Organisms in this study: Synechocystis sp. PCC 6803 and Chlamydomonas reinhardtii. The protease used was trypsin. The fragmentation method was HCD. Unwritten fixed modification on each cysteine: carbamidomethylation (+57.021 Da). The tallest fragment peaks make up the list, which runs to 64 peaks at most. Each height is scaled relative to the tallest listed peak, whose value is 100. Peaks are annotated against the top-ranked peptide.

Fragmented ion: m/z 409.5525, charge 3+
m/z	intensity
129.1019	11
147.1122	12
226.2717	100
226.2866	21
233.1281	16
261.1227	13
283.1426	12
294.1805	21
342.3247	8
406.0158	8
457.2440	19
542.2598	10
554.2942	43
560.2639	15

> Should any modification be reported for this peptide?
Negative.

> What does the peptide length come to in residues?
It has 10 residues.

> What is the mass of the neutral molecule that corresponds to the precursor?
1225.636 Da, found by subtracting 1.00728 from the m/z and multiplying the difference by 3.

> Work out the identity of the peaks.
129.1019: y1-H2O, 147.1122: y1, 294.1805: y2, 457.2440: y3, 542.2598: b5-H2O, 554.2942: y4, 560.2639: b5

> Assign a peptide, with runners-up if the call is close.
NKETSLPYFK
Certainty: 0.99
Other candidates: none

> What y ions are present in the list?
y1, y2, y3 and y4.

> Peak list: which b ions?
b5.